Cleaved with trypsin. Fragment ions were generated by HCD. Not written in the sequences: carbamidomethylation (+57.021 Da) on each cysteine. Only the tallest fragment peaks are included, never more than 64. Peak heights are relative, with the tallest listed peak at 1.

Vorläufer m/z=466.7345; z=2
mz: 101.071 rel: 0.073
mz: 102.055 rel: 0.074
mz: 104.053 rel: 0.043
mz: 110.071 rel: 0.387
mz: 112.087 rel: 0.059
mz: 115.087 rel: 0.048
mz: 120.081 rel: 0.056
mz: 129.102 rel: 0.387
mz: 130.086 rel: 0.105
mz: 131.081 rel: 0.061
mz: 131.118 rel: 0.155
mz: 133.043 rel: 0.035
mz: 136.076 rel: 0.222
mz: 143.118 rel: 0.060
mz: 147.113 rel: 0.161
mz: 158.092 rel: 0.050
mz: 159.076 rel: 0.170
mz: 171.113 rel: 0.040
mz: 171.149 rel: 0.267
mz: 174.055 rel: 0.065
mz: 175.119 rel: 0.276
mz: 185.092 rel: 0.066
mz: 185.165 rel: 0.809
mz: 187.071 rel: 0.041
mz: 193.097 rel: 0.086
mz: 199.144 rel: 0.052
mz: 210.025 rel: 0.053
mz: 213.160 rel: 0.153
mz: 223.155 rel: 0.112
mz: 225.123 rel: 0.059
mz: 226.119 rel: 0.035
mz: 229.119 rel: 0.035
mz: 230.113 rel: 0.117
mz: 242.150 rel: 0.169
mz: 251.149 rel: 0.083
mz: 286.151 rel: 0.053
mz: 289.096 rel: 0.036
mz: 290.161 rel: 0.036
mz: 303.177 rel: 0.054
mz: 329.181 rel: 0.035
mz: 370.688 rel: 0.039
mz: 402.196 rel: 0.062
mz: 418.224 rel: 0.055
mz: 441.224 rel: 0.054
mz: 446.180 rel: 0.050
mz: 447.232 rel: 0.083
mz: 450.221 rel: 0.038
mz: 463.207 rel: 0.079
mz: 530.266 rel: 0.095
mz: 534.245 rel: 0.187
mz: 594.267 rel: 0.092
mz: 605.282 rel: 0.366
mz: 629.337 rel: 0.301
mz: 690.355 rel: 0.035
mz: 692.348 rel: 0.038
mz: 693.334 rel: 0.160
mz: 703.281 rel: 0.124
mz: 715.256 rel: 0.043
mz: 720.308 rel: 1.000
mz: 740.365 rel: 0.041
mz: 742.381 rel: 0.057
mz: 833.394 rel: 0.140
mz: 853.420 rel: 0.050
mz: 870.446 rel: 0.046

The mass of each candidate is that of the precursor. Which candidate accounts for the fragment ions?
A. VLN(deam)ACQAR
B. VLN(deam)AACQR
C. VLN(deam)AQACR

Candidate B: VLN(deam)AACQR. Match counts for b and y ions: 6 for A, 8 for B and 6 for C.

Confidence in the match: very high, 99%
Peak labels: 175.119 y1; 303.177 y2; 463.207 y3; 534.245 y4; 605.282 y5; 720.308 y6; 833.394 y7; 213.160 b2; 158.092 y1-17; 286.151 y2-17; 446.180 y3-17; 703.281 y6-17; 185.165 a2; 159.076 int. N(deam)A-28; 187.071 int. N(deam)A; 229.119 int. LN(deam); 289.096 int. CQ; 101.071 immonium Q; 112.087 immonium R-17; 133.043 immonium C(cam)